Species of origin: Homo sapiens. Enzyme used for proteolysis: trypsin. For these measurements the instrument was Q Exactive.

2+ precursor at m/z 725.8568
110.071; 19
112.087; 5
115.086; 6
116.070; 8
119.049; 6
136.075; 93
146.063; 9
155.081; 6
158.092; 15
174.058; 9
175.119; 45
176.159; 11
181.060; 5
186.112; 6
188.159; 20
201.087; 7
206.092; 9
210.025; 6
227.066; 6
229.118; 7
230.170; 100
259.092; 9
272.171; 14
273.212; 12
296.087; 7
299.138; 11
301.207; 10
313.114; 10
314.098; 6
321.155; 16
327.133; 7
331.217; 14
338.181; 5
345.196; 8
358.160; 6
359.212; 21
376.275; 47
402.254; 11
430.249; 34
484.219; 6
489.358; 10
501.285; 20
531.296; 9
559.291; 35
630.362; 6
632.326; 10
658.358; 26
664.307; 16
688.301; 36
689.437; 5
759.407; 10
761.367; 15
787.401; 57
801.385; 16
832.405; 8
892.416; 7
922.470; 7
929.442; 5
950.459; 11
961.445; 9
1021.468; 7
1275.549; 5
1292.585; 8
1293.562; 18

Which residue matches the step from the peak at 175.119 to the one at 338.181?
Peak-to-peak difference 163.062; matches tyrosine (Y), residue mass 163.063.

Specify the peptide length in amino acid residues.
Peptide length = 9 residues.

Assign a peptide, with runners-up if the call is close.
1. (tmt)-AEEVEYYYR [high]

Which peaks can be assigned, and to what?
112.087 = imm. R-NH3; 136.075 = imm. Y; 158.092 = y1-NH3+; 175.119 = y1+; 229.118 = internal EV; 230.170 = intact tag; 259.092 = internal EE; 273.212 = a1+; 299.138 = internal YY-CO; 301.207 = b1+; 321.155 = y2-NH3+; 327.133 = internal YY; 338.181 = y2+; 358.160 = internal EEV; 402.254 = a2+; 430.249 = b2+; 484.219 = y3-NH3+; 531.296 = a3+; 559.291 = b3+; 630.362 = a4+; 658.358 = b4+; 664.307 = y4+; 759.407 = a5+; 787.401 = b5+; 892.416 = y6+; 922.470 = a6+; 950.459 = b6+; 1021.468 = y7+
Probable second peptide in the scan: (tmt)-EAAMEAEIK(tmt) (2+), giving 376.275 = y1+; 489.358 = y2+; 501.285 = b3+; 632.326 = b4+; 689.437 = y4+; 761.367 = b5+; 832.405 = b6+; 961.445 = b7+